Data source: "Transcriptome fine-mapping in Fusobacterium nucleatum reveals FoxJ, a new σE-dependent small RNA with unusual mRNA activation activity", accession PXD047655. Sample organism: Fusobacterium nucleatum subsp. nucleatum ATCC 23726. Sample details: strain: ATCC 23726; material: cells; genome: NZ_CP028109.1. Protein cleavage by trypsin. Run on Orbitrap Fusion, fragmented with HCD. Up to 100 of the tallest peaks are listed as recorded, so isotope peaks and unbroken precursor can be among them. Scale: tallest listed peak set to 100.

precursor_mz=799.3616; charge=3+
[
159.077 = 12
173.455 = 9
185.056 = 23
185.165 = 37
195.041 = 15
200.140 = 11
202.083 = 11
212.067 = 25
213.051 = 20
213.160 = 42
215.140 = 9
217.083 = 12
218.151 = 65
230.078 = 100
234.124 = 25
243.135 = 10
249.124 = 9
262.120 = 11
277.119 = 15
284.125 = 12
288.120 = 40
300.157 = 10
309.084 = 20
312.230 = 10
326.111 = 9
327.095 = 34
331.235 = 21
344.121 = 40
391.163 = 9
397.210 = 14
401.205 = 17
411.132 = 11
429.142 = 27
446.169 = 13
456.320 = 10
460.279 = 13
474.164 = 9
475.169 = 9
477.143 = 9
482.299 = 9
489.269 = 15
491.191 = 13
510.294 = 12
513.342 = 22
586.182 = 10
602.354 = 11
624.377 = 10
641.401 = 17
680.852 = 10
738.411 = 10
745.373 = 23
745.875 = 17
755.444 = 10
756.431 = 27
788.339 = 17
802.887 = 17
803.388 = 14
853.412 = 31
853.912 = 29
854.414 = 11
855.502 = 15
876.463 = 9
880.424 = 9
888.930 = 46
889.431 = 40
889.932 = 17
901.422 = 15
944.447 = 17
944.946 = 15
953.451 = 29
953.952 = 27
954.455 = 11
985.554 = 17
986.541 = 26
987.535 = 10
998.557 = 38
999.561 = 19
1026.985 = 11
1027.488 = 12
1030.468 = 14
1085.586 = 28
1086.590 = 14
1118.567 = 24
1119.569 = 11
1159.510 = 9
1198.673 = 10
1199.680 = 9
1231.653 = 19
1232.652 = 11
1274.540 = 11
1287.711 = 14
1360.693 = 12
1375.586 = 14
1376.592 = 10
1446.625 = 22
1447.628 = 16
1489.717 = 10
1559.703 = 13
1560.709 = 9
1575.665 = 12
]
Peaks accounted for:
y2: 218.15
y3: 331.24
y4: 460.28
y7: 876.46
y9: 1118.57
y10: 1231.65
y11: 1360.69
y11++: 680.85
y12++: 745.37
y13++: 802.89
y14++: 853.41
y15++: 888.93
y16++: 953.45
y17++: 1026.99
b2: 230.08
b3: 344.12
b4: 491.19
y2-H2O: 200.14
y15-NH3++: 880.42
y16-H2O++: 944.45
b2-H2O: 212.07
b2-NH3: 213.05
b3-H2O: 326.11
b3-NH3: 327.10
b4-NH3: 474.16
a2: 202.08
int NFE: 391.16
int TDEE: 475.17
y12++ isotope: 745.88
y13++ isotope: 803.39
y14++ isotope: 853.91
y14++ 2nd isotope: 854.41
y15++ isotope: 889.43
y15++ 2nd isotope: 889.93
y16-H2O++ isotope: 944.95
y16++ isotope: 953.95
y16++ 2nd isotope: 954.46
y17++ isotope: 1027.49
y9 isotope: 1119.57
y10 isotope: 1232.65
Proposed sequence: DNNFEATDEELNQRMEEIAK
Match probability: 0.99
Modifications: none
Formula: C98H154N28O40S
Calculated mass: 2395.0598 Da
Mass error: +1.3 ppm
Intensity explained: 47%
Bond coverage: 14 of 19
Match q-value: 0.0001
Order taken from the database: D1-N2, N12-Q13, R14-E16, A19-K20
Another precursor seems to contribute: TGELLSPGEIIIDNK/2 at m/z 799.94, with b2 159.08, b3 288.12, b4 401.21, y4 489.27, y5 602.35, y9 998.56, y10 1085.59, y11 1198.67